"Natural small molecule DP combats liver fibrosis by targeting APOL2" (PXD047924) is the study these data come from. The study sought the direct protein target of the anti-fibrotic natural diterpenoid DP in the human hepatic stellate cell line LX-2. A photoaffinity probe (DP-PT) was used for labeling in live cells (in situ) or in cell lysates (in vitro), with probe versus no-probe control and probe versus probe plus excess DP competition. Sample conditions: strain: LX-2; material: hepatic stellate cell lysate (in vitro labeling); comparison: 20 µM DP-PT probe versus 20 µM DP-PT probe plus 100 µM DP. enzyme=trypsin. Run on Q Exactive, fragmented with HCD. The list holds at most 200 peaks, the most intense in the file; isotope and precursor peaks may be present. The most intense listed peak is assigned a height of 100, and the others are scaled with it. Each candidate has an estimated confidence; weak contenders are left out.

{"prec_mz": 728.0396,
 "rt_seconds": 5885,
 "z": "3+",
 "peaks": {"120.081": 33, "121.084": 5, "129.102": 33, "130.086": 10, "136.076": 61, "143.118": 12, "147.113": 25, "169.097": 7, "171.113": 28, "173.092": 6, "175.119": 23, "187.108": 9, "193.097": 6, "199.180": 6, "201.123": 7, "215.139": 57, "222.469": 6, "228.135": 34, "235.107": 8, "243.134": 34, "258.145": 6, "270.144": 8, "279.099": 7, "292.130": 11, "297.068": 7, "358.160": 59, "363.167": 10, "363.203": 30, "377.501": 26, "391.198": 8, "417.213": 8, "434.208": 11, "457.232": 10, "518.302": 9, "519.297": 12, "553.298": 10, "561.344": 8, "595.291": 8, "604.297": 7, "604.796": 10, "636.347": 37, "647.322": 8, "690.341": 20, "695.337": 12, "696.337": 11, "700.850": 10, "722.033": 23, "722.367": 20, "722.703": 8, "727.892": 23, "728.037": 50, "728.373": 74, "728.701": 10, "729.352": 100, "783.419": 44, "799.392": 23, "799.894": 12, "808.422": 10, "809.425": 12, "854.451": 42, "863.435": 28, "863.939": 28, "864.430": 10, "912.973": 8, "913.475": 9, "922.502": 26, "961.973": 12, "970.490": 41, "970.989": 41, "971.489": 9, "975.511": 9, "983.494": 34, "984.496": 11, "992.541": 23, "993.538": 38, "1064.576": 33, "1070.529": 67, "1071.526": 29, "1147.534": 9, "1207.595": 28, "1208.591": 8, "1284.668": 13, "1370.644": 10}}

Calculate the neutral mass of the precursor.
From (m/z − 1.00728) × 3 we get 2181.097 Da.

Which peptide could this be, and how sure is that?
LEDVKNLYHSEAFSINFR
Match probability: 90%
Alternatives: none in contention

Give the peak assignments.
120.081 [immonium F], 121.084 [immonium F isotope], 136.076 [immonium Y], 175.119 [y1], 201.123 [int. SI], 215.139 [a2], 228.135 [int. NL], 235.107 [int. FS], 243.134 [b2], 358.160 [b3], 391.198 [int. NLY], 457.232 [b4], 519.297 [int. KNLY], 595.291 [y10-18^2+], 604.297 [y10^2+], 604.796 [y10^2+ isotope], 636.347 [y5], 690.341 [y17^3+], 722.033 [precursor-18^3+], 722.367 [precursor-18^3+ isotope], 722.703 [precursor-18^3+ 2nd isotope], 728.037 [precursor^3+], 728.373 [precursor^3+ isotope], 728.701 [precursor^3+ 2nd isotope], 783.419 [y6], 799.392 [y13^2+], 799.894 [y13^2+ isotope], 854.451 [y7], 863.435 [y14^2+], 863.939 [y14^2+ isotope], 912.973 [y15^2+], 913.475 [y15^2+ isotope], 961.973 [y16-17^2+], 970.490 [y16^2+], 970.989 [y16^2+ isotope], 971.489 [y16^2+ 2nd isotope], 975.511 [b8], 983.494 [y8], 984.496 [y8 isotope], 1070.529 [y9], 1071.526 [y9 isotope], 1207.595 [y10], 1208.591 [y10 isotope], 1370.644 [y11]